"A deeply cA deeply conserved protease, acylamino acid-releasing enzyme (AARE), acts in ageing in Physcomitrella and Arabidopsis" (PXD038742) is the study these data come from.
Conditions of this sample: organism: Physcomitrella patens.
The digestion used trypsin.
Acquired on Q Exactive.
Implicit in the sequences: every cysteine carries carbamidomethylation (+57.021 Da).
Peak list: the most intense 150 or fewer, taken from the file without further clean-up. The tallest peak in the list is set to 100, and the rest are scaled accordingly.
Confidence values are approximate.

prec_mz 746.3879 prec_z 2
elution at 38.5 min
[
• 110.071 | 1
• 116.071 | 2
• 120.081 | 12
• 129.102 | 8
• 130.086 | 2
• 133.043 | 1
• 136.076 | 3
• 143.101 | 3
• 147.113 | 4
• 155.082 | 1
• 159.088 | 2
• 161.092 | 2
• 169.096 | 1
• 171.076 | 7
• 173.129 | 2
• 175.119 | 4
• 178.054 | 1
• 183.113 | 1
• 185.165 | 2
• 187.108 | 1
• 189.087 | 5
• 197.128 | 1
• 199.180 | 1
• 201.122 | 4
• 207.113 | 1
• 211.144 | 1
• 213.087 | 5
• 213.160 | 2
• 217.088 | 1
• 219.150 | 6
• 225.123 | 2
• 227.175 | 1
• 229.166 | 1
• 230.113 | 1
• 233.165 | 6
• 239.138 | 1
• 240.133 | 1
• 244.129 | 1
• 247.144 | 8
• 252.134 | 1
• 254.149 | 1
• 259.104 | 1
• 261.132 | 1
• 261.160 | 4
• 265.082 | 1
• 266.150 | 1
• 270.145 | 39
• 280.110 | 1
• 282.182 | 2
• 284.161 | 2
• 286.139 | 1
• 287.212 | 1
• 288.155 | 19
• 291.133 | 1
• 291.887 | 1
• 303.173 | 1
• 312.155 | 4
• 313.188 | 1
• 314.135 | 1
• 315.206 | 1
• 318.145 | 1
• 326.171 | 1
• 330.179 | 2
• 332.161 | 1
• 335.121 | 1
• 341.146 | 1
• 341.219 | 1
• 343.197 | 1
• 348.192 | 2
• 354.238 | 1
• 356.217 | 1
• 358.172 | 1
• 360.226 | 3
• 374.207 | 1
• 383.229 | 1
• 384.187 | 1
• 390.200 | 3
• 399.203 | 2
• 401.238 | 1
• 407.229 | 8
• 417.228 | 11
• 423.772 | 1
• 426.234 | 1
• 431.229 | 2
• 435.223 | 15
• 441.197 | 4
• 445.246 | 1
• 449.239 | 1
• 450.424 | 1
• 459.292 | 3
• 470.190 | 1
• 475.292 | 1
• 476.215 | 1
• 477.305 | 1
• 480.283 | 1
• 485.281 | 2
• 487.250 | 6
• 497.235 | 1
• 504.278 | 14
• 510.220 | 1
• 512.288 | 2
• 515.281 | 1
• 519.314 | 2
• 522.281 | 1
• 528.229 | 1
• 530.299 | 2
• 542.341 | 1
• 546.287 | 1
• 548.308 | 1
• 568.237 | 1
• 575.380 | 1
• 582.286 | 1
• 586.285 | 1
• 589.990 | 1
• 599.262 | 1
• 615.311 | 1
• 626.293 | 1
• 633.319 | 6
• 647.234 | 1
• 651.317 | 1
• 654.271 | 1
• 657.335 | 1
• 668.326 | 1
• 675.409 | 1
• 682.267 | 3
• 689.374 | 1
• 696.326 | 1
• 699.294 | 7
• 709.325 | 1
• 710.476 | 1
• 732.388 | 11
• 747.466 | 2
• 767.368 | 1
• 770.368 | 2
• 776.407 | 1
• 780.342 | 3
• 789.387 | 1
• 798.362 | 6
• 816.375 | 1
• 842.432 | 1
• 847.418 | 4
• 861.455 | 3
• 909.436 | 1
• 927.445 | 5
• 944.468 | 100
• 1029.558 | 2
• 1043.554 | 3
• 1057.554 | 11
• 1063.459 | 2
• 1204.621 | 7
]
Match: STVFIPDVESGNVK, firm, 98%
Mods: none; Elemental formula: C66H106N16O23; Calculated monoisotopic mass: 1490.7617 Da; Error: -0.3 ppm; Explained intensity: 70%; Backbone bonds with an ion: 10 of 13; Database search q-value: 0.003; Protein match: Prolyl endopeptidase (LOC112289886, A0A2K1JRJ6); Location: 75-88; Peptide ends: one end was not made by the enzyme; Order not fixed by the main ion series: S1-T2, S10-G11, N12-V13
What each peak is:
mz,ion
147.113,y1
360.226,y3
504.278,y5
633.319,y6
732.388,y7
847.418,y8
944.468,y9
1057.554,y10
1204.621,y11
189.087,b2
288.155,b3
435.223,b4
548.308,b5
129.102,y1-H2O
130.086,y1-NH3
343.197,y3-NH3
487.250,y5-NH3
615.311,y6-H2O
927.445,y9-NH3
171.076,b2-H2O
270.145,b3-H2O
530.299,b5-H2O
161.092,a2
407.229,a4
173.129,internal-TV-CO
183.113,internal-TV-H2O
201.122,internal-TV
211.144,internal-IP
213.087,internal-PD
219.150,internal-VF-CO
233.165,internal-FI-CO
247.144,internal-VF
259.104,internal-SGN
261.160,internal-FI
312.155,internal-PDV
326.171,internal-IPD
330.179,internal-TVF-H2O
348.192,internal-TVF
358.172,internal-SGNV
441.197,internal-PDVE
528.229,internal-PDVES
120.081,F immonium